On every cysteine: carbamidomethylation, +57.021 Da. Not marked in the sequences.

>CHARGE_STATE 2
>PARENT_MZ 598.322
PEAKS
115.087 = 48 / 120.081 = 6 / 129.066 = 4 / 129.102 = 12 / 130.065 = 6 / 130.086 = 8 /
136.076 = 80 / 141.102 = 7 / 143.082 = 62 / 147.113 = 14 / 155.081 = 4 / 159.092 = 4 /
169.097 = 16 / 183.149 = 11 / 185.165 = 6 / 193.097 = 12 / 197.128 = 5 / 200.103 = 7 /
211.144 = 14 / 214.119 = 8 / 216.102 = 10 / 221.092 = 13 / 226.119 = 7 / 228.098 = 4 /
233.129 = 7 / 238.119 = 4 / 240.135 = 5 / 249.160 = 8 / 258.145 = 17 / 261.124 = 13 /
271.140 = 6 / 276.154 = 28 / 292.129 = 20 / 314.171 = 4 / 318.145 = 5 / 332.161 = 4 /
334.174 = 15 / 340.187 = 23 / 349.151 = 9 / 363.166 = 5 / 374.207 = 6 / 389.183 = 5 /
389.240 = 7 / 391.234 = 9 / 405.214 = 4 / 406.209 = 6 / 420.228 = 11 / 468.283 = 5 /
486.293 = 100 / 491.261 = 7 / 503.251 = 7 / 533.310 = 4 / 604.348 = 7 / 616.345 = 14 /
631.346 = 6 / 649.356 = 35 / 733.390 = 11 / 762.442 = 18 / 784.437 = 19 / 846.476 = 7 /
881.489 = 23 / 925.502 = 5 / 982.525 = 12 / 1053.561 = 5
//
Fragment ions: 147.113 is y1 | 276.154 is y2 | 389.240 is y3 | 486.293 is y4 | 649.356 is y5 | 762.442 is y6 | 925.502 is y7 | 982.525 is y8 | 1053.561 is y9 | 143.082 is b2 | 214.119 is b3 | 271.140 is b4 | 129.102 is y1-H2O | 130.086 is y1-NH3 | 258.145 is y2-H2O | 468.283 is y4-H2O | 631.346 is y5-H2O | 115.087 is a2 | 129.066 is internal AG | 183.149 is internal PL-CO | 193.097 is internal GY-CO | 200.103 is internal AAG | 211.144 is internal PL | 221.092 is internal GY | 233.129 is internal YP-CO | 261.124 is internal YP | 292.129 is internal AGY | 334.174 is internal GYL | 340.187 is internal PLE | 363.166 is internal AAGY | 374.207 is internal LYP | 405.214 is internal AGYL | 503.251 is internal YPLE | 136.076 is imm(Y)
Peptide candidates: {"AAAGYLYPLEK": "99%"}
Share of listed intensity explained: 73%
Precursor neutral mass: 1194.629 Da
Order not shown by the fragments: none

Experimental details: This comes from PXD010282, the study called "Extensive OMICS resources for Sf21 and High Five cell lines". The study's record names Spodoptera frugiperda and Trichoplusia ni. Sample details: strain: Sf21; material: cells; extract: tryptic peptides, high pH reversed-phase prefractionated; method: MaxQuant Andromeda peak list, HCD FTMS. The protease here was trypsin. Note that fragments of known charge are reported as if singly charged.